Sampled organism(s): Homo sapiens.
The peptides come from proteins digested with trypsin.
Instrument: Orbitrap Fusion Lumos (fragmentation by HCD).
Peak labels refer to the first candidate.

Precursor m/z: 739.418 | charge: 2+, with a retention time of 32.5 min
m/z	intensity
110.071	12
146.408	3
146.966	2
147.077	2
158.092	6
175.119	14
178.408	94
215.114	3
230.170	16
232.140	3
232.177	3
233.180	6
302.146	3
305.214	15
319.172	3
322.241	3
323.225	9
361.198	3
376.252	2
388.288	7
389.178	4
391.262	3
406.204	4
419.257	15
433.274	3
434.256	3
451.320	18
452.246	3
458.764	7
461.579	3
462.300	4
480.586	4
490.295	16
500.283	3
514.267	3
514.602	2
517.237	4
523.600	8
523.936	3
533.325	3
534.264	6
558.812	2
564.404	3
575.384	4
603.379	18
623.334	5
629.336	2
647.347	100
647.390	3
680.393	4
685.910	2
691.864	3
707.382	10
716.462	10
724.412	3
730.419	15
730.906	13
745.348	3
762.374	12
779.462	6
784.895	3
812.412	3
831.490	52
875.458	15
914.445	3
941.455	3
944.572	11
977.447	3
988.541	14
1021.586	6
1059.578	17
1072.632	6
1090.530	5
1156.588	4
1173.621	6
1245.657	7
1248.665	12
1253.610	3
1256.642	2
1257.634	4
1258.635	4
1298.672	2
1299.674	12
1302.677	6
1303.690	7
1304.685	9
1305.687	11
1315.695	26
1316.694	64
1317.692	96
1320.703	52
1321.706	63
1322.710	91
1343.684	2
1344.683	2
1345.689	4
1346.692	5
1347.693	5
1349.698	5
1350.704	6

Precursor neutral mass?
In daltons, 1476.821, from (m/z − 1.00728) × 2.

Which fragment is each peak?
ion	m/z
y1-NH3+	158.092
y1+	175.119
y2-NH3+	215.114
y2+	232.140
y3-NH3+	302.146
cleaved tag	305.214
y3+	319.172
y4-NH3+	389.178
a1+	391.262
y4+	406.204
b1+	419.257
a2+	462.300
b2+	490.295
y5-NH3+	517.237
y5+	534.264
a3+	575.384
b3+	603.379
y6-H2O+	629.336
y6+	647.347
b4+	716.462
precursor-H2O++	730.419
precursor-NH3++	730.906
y7-NH3+	745.348
y7+	762.374
b5+	831.490
y8+	875.458
b6+	944.572
y9+	988.541
y10+	1059.578
b7+	1072.632

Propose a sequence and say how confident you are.
  [+304.2071]-NALLDIQSSGR: 99%

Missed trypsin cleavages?
Missed cleavages: none.

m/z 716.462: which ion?
The peak at m/z 716.462 is b4+: the first 4 residues (NALL), charge 1+.

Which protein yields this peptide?
Eukaryotic translation initiation factor 3 subunit C-like protein (EIF3CL, B5ME19), residues 632 to 642 (shared; other genes: 1).

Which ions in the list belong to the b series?
b1, b2, b3, b4, b5, b6 and b7.